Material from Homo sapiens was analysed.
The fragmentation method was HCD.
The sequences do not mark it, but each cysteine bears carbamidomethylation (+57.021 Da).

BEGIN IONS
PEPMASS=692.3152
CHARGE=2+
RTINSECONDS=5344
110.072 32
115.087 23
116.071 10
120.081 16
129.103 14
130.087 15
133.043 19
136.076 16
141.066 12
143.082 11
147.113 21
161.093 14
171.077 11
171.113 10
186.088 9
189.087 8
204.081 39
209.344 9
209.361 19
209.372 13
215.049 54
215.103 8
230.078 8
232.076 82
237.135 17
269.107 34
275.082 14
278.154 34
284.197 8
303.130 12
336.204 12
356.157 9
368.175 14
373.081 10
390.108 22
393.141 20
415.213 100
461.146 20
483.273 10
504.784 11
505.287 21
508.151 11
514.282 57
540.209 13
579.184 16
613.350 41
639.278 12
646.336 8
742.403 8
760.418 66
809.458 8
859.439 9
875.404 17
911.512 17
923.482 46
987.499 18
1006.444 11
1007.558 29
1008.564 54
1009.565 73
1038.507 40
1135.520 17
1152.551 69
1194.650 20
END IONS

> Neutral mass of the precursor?
Multiplying (m/z − 1.00728) by 2 gives a neutral mass of 1382.616 Da.

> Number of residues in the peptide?
Its length is 11 residues.

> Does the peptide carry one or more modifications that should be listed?
No, none to report.

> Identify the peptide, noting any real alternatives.
ACNDYFVVHMK (0.99)

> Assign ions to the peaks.
immonium H (110.072), immonium F (120.081), y1-18 (129.103), y1-17 (130.087), immonium C(cam) (133.043), immonium Y (136.076), y1 (147.113), a2 (204.081), internal ND (230.078), b2 (232.076), internal VH (237.135), internal HM (269.107), internal CN (275.082), y2 (278.154), internal VVH (336.204), internal VHM (368.175), internal CND (390.108), internal NDY (393.141), y3 (415.213), b4 (461.146), internal FVVH (483.273), y4 (514.282), internal NDYF (540.209), y5 (613.350), y6 (760.418), y7 (923.482), y8 (1038.507), y9-17 (1135.520), y9 (1152.551)